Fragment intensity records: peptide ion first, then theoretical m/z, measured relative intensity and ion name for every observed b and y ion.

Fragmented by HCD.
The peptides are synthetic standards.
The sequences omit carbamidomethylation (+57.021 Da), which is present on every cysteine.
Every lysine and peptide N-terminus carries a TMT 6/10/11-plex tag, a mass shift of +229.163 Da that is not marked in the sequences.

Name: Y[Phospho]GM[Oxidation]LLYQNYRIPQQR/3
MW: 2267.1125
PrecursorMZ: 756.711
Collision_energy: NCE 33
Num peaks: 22
175.1190 989 y1
264.6481 140 y4^2
303.1775 110 y2
399.2407 70 y6^2
473.1999 130 b1
480.7723 160 y7^2
528.2889 999 y4
530.2213 80 b2
537.7938 140 y8^2
601.8231 180 y9^2
641.3729 400 y5
677.2567 230 b3
683.3547 490 y10^2
739.8968 330 y11^2
790.3408 450 b4
796.4388 210 y12^2
814.3807 170 b10^2
870.9227 170 b11^2
898.4672 90 y14^2
903.4249 360 b5
1047.5077 220 b14^2
1066.4882 120 b6

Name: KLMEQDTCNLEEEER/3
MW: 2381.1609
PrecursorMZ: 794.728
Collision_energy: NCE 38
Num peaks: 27
175.1190 559 y1
294.2177 210 b1^2
304.1616 450 y2
350.7597 300 b2^2
416.2800 220 b3^2
433.2041 130 y3
480.8013 320 b4^2
544.8306 170 b5^2
562.2467 250 y4
587.4281 160 b1
602.3440 999 b6^2
652.8679 160 b7^2
691.2893 160 y5
732.8832 150 b8^2
789.9047 330 b9^2
804.3734 150 y6
831.5527 90 b3
846.4467 90 b10^2
910.9680 100 b11^2
918.4163 170 y7
960.5953 50 b4
1078.4470 140 y8
1104.5319 50 b14^2
1179.4946 290 y9
1203.6808 60 b6
1294.5216 110 y10
1422.5802 50 y11

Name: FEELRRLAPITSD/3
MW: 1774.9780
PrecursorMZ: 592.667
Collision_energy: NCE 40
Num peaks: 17
134.0448 363 y1
221.0768 885 y2
322.1245 159 y3
377.2386 250 b1
452.7581 68 b5^2
506.2812 590 b2
530.8087 204 b6^2
532.2613 159 y5
571.3380 999 y10^2
587.3507 250 b7^2
622.8693 136 b8^2
635.3238 885 b3
635.8593 182 y11^2
671.3956 250 b9^2
727.9377 91 b10^2
778.4615 68 b11^2
872.4836 68 y8

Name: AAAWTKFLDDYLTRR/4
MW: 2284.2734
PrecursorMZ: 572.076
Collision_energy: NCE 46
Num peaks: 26
166.1137 20 y2^2
175.1190 949 y1
216.6375 30 y3^2
273.1795 90 y4^2
301.2073 280 b1
331.2201 40 y2
354.7112 999 y5^2
372.2444 559 b2
412.2247 310 y6^2
432.2677 130 y3
443.2816 839 b3
469.7382 30 y7^2
544.3369 410 b6^2
545.3518 120 y4
599.8144 10 y9^2
617.8711 110 b7^2
629.3608 240 b4
662.3651 20 y14^3
704.3945 10 b14^3
708.4152 60 y5
730.4086 120 b5
731.9266 60 b9^2
778.4434 10 y10^2
789.4401 160 b10^2
823.4421 40 y6
938.4690 20 y7